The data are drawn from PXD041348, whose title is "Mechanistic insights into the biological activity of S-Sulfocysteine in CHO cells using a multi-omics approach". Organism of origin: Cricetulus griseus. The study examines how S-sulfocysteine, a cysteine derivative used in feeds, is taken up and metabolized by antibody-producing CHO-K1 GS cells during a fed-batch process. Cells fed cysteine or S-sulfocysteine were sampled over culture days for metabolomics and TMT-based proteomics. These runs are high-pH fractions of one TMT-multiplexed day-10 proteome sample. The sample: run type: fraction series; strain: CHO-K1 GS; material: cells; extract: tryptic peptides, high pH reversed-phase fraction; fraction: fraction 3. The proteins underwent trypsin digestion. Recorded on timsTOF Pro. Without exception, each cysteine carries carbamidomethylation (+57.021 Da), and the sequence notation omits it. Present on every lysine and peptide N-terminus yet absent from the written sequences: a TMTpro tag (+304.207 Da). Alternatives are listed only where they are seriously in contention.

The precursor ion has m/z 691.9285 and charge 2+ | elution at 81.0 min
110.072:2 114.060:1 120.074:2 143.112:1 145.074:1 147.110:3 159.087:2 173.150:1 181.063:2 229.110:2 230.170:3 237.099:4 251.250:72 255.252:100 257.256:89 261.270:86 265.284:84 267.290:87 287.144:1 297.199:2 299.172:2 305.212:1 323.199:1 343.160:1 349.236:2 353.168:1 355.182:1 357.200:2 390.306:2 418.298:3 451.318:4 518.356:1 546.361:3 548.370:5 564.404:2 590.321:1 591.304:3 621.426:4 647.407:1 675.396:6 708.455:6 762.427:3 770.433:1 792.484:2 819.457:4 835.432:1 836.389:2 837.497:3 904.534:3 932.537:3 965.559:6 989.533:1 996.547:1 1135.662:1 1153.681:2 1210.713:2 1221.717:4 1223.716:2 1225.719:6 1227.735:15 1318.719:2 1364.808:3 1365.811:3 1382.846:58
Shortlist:
- LQESGLK: 80%
Precursor neutral mass: 1381.842 Da
Peak assignments:
m/z 451.318: y1
m/z 564.404: y2
m/z 621.426: y3
m/z 708.455: y4
m/z 837.497: y5
m/z 965.559: y6
m/z 418.298: b1
m/z 546.361: b2
m/z 675.396: b3
m/z 762.427: b4
m/z 819.457: b5
m/z 932.537: b6
m/z 390.306: a1
m/z 518.356: a2
m/z 647.407: a3
m/z 1382.846: precursor
m/z 305.212: tag ion